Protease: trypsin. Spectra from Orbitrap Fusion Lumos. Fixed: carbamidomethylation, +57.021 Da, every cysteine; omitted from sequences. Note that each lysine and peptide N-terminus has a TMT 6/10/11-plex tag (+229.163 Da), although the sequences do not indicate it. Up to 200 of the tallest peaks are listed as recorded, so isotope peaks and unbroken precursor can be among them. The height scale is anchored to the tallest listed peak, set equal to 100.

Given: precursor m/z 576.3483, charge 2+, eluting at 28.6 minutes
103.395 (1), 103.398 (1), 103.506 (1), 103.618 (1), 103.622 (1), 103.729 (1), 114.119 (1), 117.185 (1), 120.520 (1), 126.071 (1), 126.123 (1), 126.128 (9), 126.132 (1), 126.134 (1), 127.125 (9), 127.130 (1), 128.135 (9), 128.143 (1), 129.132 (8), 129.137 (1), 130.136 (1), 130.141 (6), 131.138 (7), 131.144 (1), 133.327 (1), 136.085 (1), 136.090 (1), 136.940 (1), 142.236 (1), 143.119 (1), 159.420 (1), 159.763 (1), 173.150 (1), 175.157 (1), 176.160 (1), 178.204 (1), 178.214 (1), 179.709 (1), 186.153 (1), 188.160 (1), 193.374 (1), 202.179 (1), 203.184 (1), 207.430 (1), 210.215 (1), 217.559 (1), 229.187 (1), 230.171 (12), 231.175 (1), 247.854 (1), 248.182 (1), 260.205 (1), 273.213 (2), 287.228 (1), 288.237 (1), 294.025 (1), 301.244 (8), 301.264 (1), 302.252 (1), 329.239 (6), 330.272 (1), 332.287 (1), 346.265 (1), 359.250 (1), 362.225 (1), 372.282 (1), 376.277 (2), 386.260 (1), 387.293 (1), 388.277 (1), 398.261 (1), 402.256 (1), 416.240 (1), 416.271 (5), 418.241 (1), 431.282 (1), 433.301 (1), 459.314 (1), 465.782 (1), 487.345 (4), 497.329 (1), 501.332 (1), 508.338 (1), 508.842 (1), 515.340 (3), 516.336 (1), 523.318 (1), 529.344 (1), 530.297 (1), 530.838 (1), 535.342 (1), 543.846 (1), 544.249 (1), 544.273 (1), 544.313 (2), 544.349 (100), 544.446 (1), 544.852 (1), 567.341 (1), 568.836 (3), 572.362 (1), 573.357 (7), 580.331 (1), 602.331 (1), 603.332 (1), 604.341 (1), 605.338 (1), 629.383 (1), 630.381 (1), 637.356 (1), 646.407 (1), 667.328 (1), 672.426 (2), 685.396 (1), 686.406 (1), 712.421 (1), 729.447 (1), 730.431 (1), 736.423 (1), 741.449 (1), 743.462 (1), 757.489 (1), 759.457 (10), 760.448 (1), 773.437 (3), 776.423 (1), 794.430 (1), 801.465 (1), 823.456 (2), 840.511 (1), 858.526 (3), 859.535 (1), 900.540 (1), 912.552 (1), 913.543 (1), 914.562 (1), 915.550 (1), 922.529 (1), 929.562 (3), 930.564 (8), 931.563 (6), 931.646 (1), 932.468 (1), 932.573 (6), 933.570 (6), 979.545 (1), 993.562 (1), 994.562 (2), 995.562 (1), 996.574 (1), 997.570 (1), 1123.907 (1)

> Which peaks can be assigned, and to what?
376.277 [y1+] | 580.331 [y3+] | 637.356 [y4+] | 736.423 [y5+] | 823.456 [y6+] | 329.239 [b1+] | 416.271 [b2+] | 515.340 [b3+] | 572.362 [b4+] | 629.383 [b5+] | 776.423 [b6+] | 359.250 [y1-NH3+] | 459.314 [y2-CH4SO+] | 516.336 [y3-CH4SO+] | 573.357 [y4-CH4SO+] | 672.426 [y5-CH4SO+] | 759.457 [y6-CH4SO+] | 398.261 [b2-H2O+] | 497.329 [b3-H2O+] | 712.421 [b6-CH4SO+] | 301.244 [a1+] | 388.277 [a2+] | 487.345 [a3+] | 544.349 [precursor-CH4SO++] | 567.341 [precursor-H2O++] | 230.171 [tag ion] | 126.123 [tag reporter] | 126.128 [tag reporter] | 126.132 [tag reporter] | 126.134 [tag reporter] | 127.125 [tag reporter] | 127.130 [tag reporter] | 128.135 [tag reporter] | 128.143 [tag reporter] | 129.132 [tag reporter] | 129.137 [tag reporter] | 130.136 [tag reporter] | 130.141 [tag reporter] | 131.138 [tag reporter] | 131.144 [tag reporter] | 231.175 [tag ion iso1] | 544.852 [precursor-CH4SO++ iso1] | 630.381 [b5+ iso1]

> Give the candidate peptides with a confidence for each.
VSVGGM(ox)K, 99%

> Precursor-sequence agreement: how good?
From the calculated m/z, 576.3466, an error of +3.0 ppm follows.

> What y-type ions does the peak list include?
y1, y3, y4, y5 and y6.

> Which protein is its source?
Complement factor B (CFB, A0ABI7YSR0), residues 539 to 545.